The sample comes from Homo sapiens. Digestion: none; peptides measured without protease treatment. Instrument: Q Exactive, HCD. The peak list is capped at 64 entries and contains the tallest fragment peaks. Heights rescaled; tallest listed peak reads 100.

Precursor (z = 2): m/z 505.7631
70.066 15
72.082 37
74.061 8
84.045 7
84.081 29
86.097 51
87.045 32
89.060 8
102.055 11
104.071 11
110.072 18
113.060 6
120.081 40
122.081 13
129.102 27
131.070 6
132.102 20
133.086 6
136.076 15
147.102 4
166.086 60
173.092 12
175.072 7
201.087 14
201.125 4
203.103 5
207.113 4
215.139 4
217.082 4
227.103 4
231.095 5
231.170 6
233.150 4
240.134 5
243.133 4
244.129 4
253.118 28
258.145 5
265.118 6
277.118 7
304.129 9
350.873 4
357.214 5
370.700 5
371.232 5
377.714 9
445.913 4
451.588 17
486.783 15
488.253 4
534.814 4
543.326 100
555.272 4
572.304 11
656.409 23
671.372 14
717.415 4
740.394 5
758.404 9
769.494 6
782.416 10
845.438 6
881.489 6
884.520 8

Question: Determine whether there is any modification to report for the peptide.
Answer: No, there is none to report.

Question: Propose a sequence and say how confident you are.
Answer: KEISNVSSF - high

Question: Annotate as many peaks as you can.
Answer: y1 at 166.086, immonium L/I at 86.097, immonium F at 120.081, immonium V at 72.082, immonium K-NH3 at 84.081, y2 at 253.118, b6 at 671.372, immonium E at 102.055, b5 at 572.304, b7 at 758.404, immonium E-H2O at 84.045, b8 at 845.438, b7-H2O^2 at 370.700, b3 at 371.232, b2-H2O at 240.134, b2 at 258.145, b7-H2O at 740.394, b5-NH3 at 555.272

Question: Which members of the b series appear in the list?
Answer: b2, b3, b5, b6, b7 and b8.